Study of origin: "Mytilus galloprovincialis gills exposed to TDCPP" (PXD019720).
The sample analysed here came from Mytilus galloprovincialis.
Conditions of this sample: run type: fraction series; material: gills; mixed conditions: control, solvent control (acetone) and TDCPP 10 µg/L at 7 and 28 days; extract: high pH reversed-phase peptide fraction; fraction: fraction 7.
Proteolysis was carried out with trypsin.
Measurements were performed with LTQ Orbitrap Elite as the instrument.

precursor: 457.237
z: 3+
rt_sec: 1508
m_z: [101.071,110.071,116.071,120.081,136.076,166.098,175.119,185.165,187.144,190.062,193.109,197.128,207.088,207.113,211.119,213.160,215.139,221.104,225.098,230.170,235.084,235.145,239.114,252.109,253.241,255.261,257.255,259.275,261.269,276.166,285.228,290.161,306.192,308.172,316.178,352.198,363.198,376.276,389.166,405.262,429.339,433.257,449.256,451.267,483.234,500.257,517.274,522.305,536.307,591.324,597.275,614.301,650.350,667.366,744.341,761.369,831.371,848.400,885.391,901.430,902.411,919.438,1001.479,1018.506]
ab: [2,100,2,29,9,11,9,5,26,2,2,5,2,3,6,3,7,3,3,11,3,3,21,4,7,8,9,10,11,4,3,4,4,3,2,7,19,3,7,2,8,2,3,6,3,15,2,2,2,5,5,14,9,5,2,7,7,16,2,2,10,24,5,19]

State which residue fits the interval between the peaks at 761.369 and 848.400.
That is a gap of 87.031, so it matches serine (S) (residue mass 87.032).

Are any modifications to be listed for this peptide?
No modifications to list.

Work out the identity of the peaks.
175.119: y_1 +R, 276.166: y_2 +T, 363.198: y_3 +S, 500.257: y_4 +H, 614.301: y_5 +N, 761.369: y_6 +F, 848.400: y_7 +S, 919.438: y_8 +A, 1018.506: y_9 +V, 239.114: b_2 +HT, 352.198: b_3 +I, 451.267: b_4 +V, 522.305: b_5 +A, 483.234: y_4-17, 597.275: y_5-17, 744.341: y_6-17, 831.371: y_7-17, 901.430: y_8-18, 902.411: y_8-17, 1001.479: y_9-17, 221.104: b_2-18, 433.257: b_4-18, 591.324: b_6-18, 211.119: a_2, 185.165: IV-28 internal, 187.144: TI-28 internal, 197.128: TI-18 internal, 207.088: HS-18 internal, 213.160: IV internal, 215.139: TI internal, 225.098: HS internal, 252.109: NH internal, 110.071: immonium H, 120.081: immonium F

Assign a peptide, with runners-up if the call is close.
HTIVASFNHSTR
Certainty: near certain
Lower-ranked matches: none in contention

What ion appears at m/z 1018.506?
The peak at m/z 1018.506 belongs to y_9, i.e. the last 9 residues (VASFNHSTR), charge 1+.

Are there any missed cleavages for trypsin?
No, none.

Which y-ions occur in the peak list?
y1, y2, y3, y4, y5, y6, y7, y8 and y9.

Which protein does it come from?
EF-hand domain-containing protein (MGAL_10B077655, A0A8B6E1Q4), residues 73 to 84; the same sequence is also encoded elsewhere (other genes: 2).